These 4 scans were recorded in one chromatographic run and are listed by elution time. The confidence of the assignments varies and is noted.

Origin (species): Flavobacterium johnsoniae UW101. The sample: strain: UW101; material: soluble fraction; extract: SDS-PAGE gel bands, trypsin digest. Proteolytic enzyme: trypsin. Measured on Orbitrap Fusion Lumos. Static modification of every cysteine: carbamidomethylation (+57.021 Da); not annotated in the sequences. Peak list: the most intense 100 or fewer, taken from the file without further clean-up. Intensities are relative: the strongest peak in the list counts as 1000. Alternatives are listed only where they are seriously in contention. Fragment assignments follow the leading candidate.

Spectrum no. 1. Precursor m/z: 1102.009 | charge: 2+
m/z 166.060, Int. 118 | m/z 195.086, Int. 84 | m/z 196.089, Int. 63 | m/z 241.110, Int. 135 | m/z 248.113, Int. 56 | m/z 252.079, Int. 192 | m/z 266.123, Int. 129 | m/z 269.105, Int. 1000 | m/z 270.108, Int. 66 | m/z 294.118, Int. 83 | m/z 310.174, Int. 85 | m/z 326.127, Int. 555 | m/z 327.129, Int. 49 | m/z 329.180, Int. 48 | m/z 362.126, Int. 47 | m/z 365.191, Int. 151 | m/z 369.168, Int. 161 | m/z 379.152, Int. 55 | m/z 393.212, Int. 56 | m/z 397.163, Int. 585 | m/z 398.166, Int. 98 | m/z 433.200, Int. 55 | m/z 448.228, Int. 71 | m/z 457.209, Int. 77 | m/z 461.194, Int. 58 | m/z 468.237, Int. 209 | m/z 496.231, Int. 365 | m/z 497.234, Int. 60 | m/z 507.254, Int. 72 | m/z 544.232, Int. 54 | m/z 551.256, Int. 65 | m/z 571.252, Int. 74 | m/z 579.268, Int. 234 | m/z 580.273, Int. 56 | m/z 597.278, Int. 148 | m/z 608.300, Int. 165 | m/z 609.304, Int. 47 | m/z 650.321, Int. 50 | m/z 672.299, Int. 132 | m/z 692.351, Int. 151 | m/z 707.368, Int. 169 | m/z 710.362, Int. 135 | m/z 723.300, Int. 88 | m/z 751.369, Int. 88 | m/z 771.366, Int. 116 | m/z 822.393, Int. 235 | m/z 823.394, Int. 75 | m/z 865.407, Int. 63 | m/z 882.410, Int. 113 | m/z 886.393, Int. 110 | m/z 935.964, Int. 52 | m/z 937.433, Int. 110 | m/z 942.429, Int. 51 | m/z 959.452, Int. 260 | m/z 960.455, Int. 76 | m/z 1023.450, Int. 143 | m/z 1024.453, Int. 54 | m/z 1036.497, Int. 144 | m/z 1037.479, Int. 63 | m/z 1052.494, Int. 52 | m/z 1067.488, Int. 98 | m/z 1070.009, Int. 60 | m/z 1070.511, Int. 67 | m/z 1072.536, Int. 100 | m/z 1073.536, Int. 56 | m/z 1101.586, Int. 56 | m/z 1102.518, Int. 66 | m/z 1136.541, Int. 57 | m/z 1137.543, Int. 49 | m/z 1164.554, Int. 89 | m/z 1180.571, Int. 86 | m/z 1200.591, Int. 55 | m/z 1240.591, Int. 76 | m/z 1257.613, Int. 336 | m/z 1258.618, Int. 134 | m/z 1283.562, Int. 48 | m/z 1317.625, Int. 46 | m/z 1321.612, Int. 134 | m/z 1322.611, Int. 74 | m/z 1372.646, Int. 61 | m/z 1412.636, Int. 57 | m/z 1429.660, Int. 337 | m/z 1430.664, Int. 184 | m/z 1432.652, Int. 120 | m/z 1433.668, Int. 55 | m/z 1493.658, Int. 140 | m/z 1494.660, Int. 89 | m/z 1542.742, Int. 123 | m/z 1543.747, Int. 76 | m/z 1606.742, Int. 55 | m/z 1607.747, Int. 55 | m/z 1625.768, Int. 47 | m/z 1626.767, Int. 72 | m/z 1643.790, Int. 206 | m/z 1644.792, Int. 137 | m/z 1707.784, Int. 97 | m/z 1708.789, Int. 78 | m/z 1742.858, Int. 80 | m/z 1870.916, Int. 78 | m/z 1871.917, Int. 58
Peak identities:
| m/z | ion |
|---|---|
| 310.174 | y2 +YK |
| 457.209 | y3 +M[+15.9949] |
| 571.252 | y4 +N |
| 672.299 | y5 +T |
| 771.366 | y6 +V |
| 886.393 | y7 +D |
| 1023.450 | y8 +H |
| 1136.541 | y9 +L |
| 1321.612 | y12 +GGA |
| 1493.658 | y14 +GD |
| 1606.742 | y15 +L |
| 1707.784 | y16 +T |
| 1036.497 | y20++ |
| 269.105 | b2 +MH |
| 326.127 | b3 +G |
| 397.163 | b4 +A |
| 496.231 | b5 +V |
| 597.278 | b6 +T |
| 710.362 | b7 +L |
| 882.410 | b9 +GD |
| 1067.488 | b12 +GGA |
| 1180.571 | b13 +L |
| 1317.625 | b14 +H |
| 1432.652 | b15 +D |
| 393.212 | y3-CH4SO |
| 507.254 | y4-CH4SO |
| 608.300 | y5-CH4SO |
| 707.368 | y6-CH4SO |
| 822.393 | y7-CH4SO |
| 1072.536 | y9-CH4SO |
| 1200.591 | y11-CH4SO |
| 1257.613 | y12-CH4SO |
| 1372.646 | y13-CH4SO |
| 1429.660 | y14-CH4SO |
| 1542.742 | y15-CH4SO |
| 1643.790 | y16-CH4SO |
| 1742.858 | y17-CH4SO |
| 1870.916 | y19-CH4SO |
| 959.452 | y19-NH3++ |
| 379.152 | b4-H2O |
| 579.268 | b6-H2O |
| 692.351 | b7-H2O |
| 241.110 | a2 |
| 369.168 | a4 |
| 468.237 | a5 |
| 1070.009 | p-CH4SO++ |
| 195.086 | internal HG |
| 266.123 | internal HGA |
| 329.180 | internal GAVT |
| 365.191 | internal HGAV |
| 270.108 | b2 13C |
| 327.129 | b3 13C |
| 398.166 | b4 13C |
| 497.234 | b5 13C |
| 580.273 | b6-H2O 13C |
| 609.304 | y5-CH4SO 13C |
| 823.394 | y7-CH4SO 13C |
| 1024.453 | y8 13C |
| 1070.511 | p-CH4SO++ 13C |
| 1073.536 | y9-CH4SO 13C |
| 1137.543 | y9 13C |
| 1258.618 | y12-CH4SO 13C |
| 1322.611 | y12 13C |
| 1430.664 | y14-CH4SO 13C |
| 1433.668 | b15 13C |
| 1494.660 | y14 13C |
| 1543.747 | y15-CH4SO 13C |
| 1607.747 | y15 13C |
| 1644.792 | y16-CH4SO 13C |
| 1708.789 | y16 13C |
| 1871.917 | y19-CH4SO 13C |
Proposed sequence: MHGAVTLGDGGALHDVTNM[+15.9949]YK
ID confidence: 99%
Observed mass: 2202.003 Da
Stretches of unproven order: G8-D9, G10-A12, Y20-K21

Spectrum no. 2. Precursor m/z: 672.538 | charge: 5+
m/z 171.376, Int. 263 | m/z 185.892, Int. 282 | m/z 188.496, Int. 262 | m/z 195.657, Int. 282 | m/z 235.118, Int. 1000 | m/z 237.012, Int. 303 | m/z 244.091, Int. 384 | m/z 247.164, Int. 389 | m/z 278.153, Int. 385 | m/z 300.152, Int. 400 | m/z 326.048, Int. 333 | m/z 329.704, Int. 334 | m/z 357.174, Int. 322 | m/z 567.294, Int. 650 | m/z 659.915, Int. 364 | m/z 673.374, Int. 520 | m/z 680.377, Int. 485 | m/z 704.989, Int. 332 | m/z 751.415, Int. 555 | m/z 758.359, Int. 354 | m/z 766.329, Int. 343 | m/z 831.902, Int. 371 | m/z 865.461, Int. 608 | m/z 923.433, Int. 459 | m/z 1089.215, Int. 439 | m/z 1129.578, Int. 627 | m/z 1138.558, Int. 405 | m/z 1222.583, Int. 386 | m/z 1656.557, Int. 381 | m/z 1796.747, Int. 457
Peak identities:
| m/z | ion |
|---|---|
| 278.153 | y2 +MK |
| 567.294 | y5 +FAA |
| 680.377 | y6 +I |
| 751.415 | y7 +A |
| 865.461 | y8 +N |
| 244.091 | internal AGD |
| 300.152 | internal DLA |
| 357.174 | internal AGDL |
Proposed sequence: IKPHQVFAAGDLADPHGTHEVCLNAIFAAMK
ID confidence: 60%
Observed mass: 3357.654 Da

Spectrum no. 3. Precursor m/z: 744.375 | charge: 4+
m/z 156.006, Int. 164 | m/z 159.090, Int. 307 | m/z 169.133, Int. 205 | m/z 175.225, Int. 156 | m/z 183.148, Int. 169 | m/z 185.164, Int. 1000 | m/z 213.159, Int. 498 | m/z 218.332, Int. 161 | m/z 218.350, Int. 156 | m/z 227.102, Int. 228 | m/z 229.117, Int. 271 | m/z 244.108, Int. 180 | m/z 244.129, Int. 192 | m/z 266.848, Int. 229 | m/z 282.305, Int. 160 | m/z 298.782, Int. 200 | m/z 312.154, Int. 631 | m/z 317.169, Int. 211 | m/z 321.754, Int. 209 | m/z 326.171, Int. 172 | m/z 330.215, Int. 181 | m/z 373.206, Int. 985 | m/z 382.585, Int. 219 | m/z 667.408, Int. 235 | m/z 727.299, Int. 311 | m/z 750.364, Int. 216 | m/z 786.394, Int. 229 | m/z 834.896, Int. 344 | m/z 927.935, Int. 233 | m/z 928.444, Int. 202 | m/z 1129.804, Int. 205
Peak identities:
| m/z | ion |
|---|---|
| 373.206 | y3 +PEK |
| 244.129 | y4++ +N |
| 786.394 | y7 +DAL |
| 834.896 | y16++ |
| 927.935 | y17++ +W |
| 213.159 | b2 +VI |
| 185.164 | a2 |
| 227.102 | internal PE |
| 229.117 | internal VE |
| 244.108 | internal WG |
| 312.154 | internal PVD |
| 326.171 | internal DPI |
| 159.090 | imm. W |
| 928.444 | y17++ 13C |
Proposed sequence: VIVEASPVDPIWGIGM[+15.9949]AGDHKDALNPEK
ID confidence: 60%
Observed mass: 2973.471 Da

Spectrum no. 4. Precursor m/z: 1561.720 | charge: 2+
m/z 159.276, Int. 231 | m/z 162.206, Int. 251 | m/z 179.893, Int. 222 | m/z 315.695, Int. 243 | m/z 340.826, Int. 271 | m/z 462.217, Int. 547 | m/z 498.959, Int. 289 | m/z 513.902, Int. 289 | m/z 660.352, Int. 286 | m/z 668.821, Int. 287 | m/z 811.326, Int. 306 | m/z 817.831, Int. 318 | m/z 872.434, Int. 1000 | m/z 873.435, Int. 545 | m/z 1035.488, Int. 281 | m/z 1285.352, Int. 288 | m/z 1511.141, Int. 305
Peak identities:
| m/z | ion |
|---|---|
| 462.217 | y4 |
| 660.352 | y6 +VV |
| 872.434 | y8 +PD |
| 1035.488 | y9 +Y |
| 811.326 | b7-H2O |
| 873.435 | y8 13C |
Proposed sequence: DSYQATYILDNVINNFTDYPDVVDEAK
ID confidence: 60%
Observed mass: 3121.425 Da